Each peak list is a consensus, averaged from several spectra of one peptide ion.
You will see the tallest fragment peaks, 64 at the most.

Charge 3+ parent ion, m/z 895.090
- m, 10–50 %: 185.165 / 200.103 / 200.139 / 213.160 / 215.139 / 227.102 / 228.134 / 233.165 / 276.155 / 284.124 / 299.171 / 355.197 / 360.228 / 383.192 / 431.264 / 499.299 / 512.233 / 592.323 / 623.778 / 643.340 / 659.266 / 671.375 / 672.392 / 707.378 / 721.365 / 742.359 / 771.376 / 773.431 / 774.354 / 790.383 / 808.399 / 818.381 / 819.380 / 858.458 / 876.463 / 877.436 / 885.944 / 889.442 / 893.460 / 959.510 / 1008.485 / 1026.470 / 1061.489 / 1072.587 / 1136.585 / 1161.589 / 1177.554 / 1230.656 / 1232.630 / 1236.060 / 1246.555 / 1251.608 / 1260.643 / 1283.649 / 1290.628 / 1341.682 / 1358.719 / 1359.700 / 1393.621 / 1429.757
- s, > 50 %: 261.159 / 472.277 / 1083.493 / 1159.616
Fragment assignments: 592.323 y5, 721.365 y6 +E, 808.399 y7 +S, 1026.470 y9 +MS, 1083.493 y10 +G, 1246.555 y11 +Y, 623.778 y11++, 1393.621 y12 +F, 819.380 y14++ +ML, 1236.060 y21++, 213.160 b2 +IV, 1177.554 b10, 1290.628 b11 +L, 790.383 y7-H2O, 185.165 a2
Peptide call: IVEENGEKFMLFYGMSSESAMKR
P(correct): 99%
PTMs: none
Elemental formula: C117H183N29O37S3
Calculated mass: 2682.2492 Da
Matched intensity: 24%
Bond coverage: 10 of 22
Protein match: GMP reductase (guaC, P60560)
Taxon: Escherichia coli
Order not fixed by the main ion series: I1-V2, E3-F9, M15-S16, S19-R23

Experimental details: The material is from Escherichia coli. Which fragmentation method? HCD.